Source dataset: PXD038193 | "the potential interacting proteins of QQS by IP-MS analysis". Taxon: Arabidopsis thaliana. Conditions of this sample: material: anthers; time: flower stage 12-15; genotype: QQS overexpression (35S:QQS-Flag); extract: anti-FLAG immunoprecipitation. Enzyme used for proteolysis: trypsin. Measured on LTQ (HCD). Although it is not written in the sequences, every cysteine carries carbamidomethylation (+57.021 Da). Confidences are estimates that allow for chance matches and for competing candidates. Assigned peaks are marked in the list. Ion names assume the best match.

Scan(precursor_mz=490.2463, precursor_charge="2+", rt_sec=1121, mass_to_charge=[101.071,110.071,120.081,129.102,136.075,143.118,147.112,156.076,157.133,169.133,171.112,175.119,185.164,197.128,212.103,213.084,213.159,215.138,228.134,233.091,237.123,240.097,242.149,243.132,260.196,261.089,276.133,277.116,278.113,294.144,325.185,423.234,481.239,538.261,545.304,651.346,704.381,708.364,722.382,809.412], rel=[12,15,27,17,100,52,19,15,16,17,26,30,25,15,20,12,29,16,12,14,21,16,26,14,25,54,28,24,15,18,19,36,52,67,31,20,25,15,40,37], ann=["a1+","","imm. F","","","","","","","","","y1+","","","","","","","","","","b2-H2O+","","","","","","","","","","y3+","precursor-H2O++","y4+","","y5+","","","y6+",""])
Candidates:
1. QEAIDTFR: near certain, 99%
Mods: none; Calculated monoisotopic mass: 978.4771 Da; Intensity explained: 28%; Backbone bonds with an ion: 5 of 7; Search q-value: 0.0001